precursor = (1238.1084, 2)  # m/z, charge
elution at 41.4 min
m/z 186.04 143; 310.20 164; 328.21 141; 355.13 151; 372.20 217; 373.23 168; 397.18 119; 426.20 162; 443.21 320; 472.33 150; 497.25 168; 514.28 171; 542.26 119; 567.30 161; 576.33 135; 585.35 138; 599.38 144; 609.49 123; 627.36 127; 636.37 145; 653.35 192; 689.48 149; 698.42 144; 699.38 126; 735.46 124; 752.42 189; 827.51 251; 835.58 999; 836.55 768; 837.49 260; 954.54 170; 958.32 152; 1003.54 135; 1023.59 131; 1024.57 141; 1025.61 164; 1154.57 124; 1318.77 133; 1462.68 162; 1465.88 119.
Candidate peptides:
1) ANADAPIVSTVDDPVMITNANLAY [strong, 90%]
Mods: none
Molecular formula: C107H171N27O38S
Theoretical neutral mass: 2474.1999 Da
Precursor neutral mass: 2474.202 Da
Termini: one end was not made by the enzyme
Residues the ladder does not order: A1-N2, A3-D4, P6-I7, S9-D12, D13-V15, M16-Y24
Fragment matches: b5 at 443.21, b4 at 372.20, b7 at 653.35, b8 at 752.42, b5-NH3 at 426.20, b4-NH3 at 355.13, b7-NH3 at 636.37, b2 at 186.04, b8-NH3 at 735.46, b12 at 1154.57, b15 at 1465.88

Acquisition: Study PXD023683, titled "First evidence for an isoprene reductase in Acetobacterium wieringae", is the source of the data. The sample: organism: enrichment culture (Acetobacterium wieringae and Comamonas sp.); material: cells; medium: H2/bicarbonate minimal medium; treatment: no isoprene; time: 10 days. The digestion used trypsin. Instrument: Orbitrap Fusion Lumos (fragmentation by HCD). The fragment scans are low resolution (about ±0.5 m/z).